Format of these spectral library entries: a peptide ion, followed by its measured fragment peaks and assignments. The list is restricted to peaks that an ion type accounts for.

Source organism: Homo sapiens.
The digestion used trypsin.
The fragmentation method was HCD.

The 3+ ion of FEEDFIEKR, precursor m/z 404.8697
102.055[85] = immonium E
120.081[999] = immonium F
175.119[112] = y1+
249.123[114] = a2+
303.214[174] = y2+
346.708[64] = y5++
432.257[176] = y3+
459.736[97] = y7-H2O++
468.743[52] = y7++
524.259[132] = y8-H2O++
533.264[55] = y8++
545.341[117] = y4+
692.408[61] = y5+
807.433[79] = y6+
Conf.: secure, 99%

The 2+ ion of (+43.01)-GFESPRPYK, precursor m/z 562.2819
84.081[127] = immonium K-NH3
102.055[123] = immonium E
120.081[999] = immonium F
129.102[187] = y1-H2O+
130.086[93] = y1-NH3+
147.113[309] = y1+
248.103[438] = b2+
277.119[109] = internal-FE
374.211[140] = y6++
377.146[182] = b3+
407.227[100] = y3+
429.728[115] = y7-H2O++
512.268[191] = y8++
553.274[97] = prec-H2O++
553.768[378] = prec-NH3++
660.382[507] = y5+
747.415[670] = y6+
876.457[408] = y7+
Conf.: secure, 99%

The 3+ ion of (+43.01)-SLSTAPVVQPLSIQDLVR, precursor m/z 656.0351
197.128[149] = internal-PV
201.122[51] = internal-LS
226.118[273] = b2-H2O+
228.134[83] = internal-VQ
244.129[108] = b2+
296.196[128] = internal-PVV
313.151[90] = b3-H2O+
331.161[64] = b3+
414.198[152] = b4-H2O+
424.256[174] = internal-PVVQ
485.234[208] = b5-H2O+
520.808[205] = y9++
575.834[65] = y10-H2O++
630.356[125] = y5+
732.432[193] = y13++
743.440[117] = y6+
830.471[407] = y7+
943.553[65] = y8+
1040.608[999] = y9+
1151.648[68] = y10-NH3+
1168.665[157] = y10+
1267.731[90] = y11+
Conf.: secure, 99%

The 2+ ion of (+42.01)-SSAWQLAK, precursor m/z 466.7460
101.071[56] = immonium Q
102.055[412] = a1+
129.102[157] = y1-H2O+
130.086[109] = y1-NH3+
131.082[76] = internal-SA-CO
147.113[199] = y1+
159.076[44] = internal-SA
159.092[273] = immonium W
189.087[435] = a2+
199.071[424] = b2-H2O+
217.082[242] = b2+
218.150[212] = y2+
230.129[41] = internal-AW-CO
258.124[92] = internal-AW
270.108[99] = b3-H2O+
288.118[47] = b3+
313.187[43] = internal-QLA
314.676[48] = y5-NH3++
315.144[163] = internal-WQ
323.192[41] = y5++
331.234[232] = y3+
386.183[260] = internal-AWQ
428.228[89] = internal-WQL
441.281[64] = y4-H2O+
442.267[147] = y4-NH3+
459.292[295] = y4+
473.213[41] = internal-SAWQ
474.198[39] = b4+
499.265[91] = internal-AWQL
645.370[716] = y5+
716.408[999] = y6+
803.440[305] = y7+
Conf.: secure, 99%